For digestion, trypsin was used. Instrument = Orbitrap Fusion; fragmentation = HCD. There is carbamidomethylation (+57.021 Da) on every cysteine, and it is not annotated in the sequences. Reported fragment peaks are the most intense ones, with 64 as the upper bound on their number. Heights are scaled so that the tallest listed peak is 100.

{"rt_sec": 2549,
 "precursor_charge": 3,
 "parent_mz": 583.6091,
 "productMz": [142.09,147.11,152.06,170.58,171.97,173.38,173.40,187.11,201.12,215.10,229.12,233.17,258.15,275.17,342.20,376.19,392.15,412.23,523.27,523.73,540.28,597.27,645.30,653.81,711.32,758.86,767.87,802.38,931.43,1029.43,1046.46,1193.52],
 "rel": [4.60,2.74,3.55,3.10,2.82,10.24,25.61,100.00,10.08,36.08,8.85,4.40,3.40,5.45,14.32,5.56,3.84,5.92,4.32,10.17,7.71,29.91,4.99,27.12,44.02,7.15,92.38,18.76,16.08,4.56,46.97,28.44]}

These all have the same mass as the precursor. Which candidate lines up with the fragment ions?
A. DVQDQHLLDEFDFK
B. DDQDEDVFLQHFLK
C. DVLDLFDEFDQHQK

C

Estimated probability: 99%
Peak annotations: 147.11 -> y(1), 187.11 -> a(2), 201.12 -> internal LD-CO, 215.10 -> b(2), 229.12 -> internal LD, 258.15 -> y(2)-NH3, 275.17 -> y(2), 342.20 -> internal LDL, 376.19 -> internal DLF, 392.15 -> internal FDE, 412.23 -> y(3), 523.73 -> y(8)²⁺, 540.28 -> y(4), 597.27 -> y(9)²⁺, 645.30 -> y(10)-NH3²⁺, 653.81 -> y(10)²⁺, 711.32 -> y(11)²⁺, 758.86 -> y(12)-H2O²⁺, 767.87 -> y(12)²⁺, 802.38 -> y(6), 931.43 -> y(7), 1029.43 -> y(8)-NH3, 1046.46 -> y(8), 1193.52 -> y(9)